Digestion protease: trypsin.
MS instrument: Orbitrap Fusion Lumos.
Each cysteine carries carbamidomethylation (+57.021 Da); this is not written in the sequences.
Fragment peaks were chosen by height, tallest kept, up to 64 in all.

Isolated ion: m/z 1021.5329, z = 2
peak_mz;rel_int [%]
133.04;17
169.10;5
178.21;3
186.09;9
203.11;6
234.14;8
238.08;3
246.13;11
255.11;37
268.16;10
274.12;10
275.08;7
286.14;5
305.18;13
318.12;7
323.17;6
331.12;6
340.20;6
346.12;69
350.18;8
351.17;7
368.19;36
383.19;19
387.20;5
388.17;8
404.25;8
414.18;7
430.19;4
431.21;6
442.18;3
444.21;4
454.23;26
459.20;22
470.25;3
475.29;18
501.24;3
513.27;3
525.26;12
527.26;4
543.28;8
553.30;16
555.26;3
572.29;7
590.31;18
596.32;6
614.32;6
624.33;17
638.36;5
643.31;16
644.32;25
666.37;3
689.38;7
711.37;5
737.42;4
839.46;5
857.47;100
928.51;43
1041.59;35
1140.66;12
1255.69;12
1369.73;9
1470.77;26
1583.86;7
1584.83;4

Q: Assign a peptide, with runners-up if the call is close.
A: ANCIITNDVLAPAVDAVASK
Probability: 99%

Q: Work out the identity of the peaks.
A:
ion	m/z
y9	857.47
b3	346.12
y10	928.51
y11	1041.59
internal PAVDA	454.23
y15	1470.77
b4	459.20
internal PAVD	383.19
y6	590.31
y5	475.29
Imm-C(cam)	133.04
internal PAVDAV	553.30
y3	305.18
y12	1140.66
y13	1255.69
internal CI-CO	246.13
internal CI	274.12
internal PAV	268.16
y14	1369.73
b2	186.09
internal NCI	388.17
y4	404.25
y2	234.14
a3	318.12
y16	1583.86
y7	689.38
b5	572.29
internal NC	275.08
a4	431.21
internal TND	331.12
internal AVD	286.14
y9-H2O	839.46
internal CII	387.20
internal AP	169.10
internal ITND	444.21
internal TNDV	430.19
b4-NH3	442.18
b5-NH3	555.26

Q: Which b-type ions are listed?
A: b2, b3, b4 and b5.

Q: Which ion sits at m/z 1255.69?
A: What appears at m/z 1255.69 is y13, namely the last 13 residues (DVLAPAVDAVASK), charge 1+.

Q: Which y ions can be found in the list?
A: y2, y3, y4, y5, y6, y7, y9, y10, y11, y12, y13, y14, y15 and y16.

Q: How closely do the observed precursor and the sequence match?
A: That is an error of -0.1 ppm, since the calculated m/z is 1021.5330.